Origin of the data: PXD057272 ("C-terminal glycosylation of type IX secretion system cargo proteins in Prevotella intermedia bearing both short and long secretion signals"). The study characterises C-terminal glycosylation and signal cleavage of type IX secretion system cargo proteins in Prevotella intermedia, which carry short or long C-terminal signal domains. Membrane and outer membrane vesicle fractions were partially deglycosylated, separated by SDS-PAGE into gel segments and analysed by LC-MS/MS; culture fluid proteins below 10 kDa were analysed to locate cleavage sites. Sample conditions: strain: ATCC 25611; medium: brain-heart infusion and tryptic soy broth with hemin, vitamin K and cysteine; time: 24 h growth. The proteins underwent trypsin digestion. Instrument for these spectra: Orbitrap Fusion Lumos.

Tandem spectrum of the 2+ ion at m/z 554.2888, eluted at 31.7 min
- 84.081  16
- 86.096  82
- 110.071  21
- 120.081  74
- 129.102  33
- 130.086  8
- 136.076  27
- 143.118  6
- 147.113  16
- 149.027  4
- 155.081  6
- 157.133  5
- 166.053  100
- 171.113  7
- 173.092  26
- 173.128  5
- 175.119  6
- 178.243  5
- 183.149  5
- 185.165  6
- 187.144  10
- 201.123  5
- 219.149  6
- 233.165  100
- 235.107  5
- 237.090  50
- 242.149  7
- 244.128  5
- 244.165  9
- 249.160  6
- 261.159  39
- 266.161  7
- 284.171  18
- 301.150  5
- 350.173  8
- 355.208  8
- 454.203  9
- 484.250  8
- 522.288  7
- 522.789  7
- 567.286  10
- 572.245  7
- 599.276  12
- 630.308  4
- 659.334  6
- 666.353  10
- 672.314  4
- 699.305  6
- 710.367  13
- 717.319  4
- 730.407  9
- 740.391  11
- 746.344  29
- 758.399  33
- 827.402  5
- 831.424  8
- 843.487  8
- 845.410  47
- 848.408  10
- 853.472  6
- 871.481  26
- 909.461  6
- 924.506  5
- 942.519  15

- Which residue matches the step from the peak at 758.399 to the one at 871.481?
  The separation is 113.082, consistent with leucine or isoleucine (L/I) at residue mass 113.084.

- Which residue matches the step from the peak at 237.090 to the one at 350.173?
  The interval measures 113.083 and matches leucine or isoleucine (L/I), residue mass 113.084.

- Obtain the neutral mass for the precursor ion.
  From (m/z − 1.00728) × 2 we get 1106.563 Da.

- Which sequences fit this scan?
  KGDLTGSVLAM[Oxidation]
Chance of being right: 0.99

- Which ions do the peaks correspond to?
  y1+: 166.053
y2+: 237.090
y3+: 350.173
b3+: 301.150
b7+: 659.334
b8+: 758.399
b9+: 871.481
b10+: 942.519
y2-CH4SO+: 173.092
b8-H2O+: 740.391
b9-H2O+: 853.472
b10-H2O+: 924.506
a8+: 730.407
a9+: 843.487
p-CH4SO++: 522.288
int(GSV): 244.128
Imm-K-NH3: 84.081
Imm-L/I: 86.096
p-CH4SO++ iso1: 522.789

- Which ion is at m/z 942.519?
  The peak at m/z 942.519 is the ion b10+, which here means the first 10 residues (KGDLTGSVLA), charge 1+.

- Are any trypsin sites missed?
  1 (after K1).